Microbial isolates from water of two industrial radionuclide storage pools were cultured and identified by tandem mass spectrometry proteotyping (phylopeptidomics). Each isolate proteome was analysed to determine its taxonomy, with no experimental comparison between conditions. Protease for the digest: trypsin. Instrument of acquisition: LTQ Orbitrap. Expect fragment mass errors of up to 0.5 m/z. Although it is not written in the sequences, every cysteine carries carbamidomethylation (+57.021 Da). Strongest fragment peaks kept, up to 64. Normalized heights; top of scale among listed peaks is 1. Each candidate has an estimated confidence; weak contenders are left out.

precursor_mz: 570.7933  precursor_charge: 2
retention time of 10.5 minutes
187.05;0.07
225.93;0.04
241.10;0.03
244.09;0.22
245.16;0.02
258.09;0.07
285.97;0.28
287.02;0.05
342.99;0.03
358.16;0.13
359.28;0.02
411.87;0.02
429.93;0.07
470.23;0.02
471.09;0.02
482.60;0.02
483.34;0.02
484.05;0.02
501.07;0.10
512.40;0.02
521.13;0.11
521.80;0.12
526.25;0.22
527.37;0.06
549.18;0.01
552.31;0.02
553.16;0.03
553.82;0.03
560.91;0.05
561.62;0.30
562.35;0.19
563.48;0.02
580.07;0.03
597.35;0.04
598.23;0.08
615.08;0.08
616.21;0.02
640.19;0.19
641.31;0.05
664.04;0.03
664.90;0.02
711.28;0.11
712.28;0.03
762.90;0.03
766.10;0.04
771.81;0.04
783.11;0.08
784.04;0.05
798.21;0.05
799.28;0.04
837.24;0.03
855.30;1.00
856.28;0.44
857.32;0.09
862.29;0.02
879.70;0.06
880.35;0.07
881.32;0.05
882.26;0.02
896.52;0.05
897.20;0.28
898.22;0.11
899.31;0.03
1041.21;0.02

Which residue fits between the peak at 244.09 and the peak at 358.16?
Between the peaks lies a gap of 114.07, matching asparagine (N), for which the residue mass is 114.04.

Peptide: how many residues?
Length: 11 residues.

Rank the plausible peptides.
* VWGSANPANPK [0.99]

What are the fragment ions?
244.09: y2 +PK, 358.16: y3 +N, 526.25: y5 +PA, 640.19: y6 +N, 711.28: y7 +A, 798.21: y8 +S, 855.30: y9 +G, 521.13: y10++ +W, 285.97: b2 +VW, 342.99: b3 +G, 429.93: b4 +S, 501.07: b5 +A, 615.08: b6 +N, 783.11: b8 +PA, 897.20: b9 +N, 225.93: y2-H2O, 837.24: y9-H2O, 598.23: b6-NH3, 766.10: b8-NH3, 880.35: b9-NH3, 258.09: a2, 561.62: prec-H2O++, 359.28: y3 13C, 527.37: y5 13C, 616.21: b6 13C, 641.31: y6 13C, 784.04: b8 13C, 856.28: y9 13C, 881.32: b9-NH3 13C, 898.22: b9 13C

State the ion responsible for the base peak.
m/z 855.30 corresponds to y9, i.e. the last 9 residues (GSANPANPK), charge 1+.

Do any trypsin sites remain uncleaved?
No site was missed.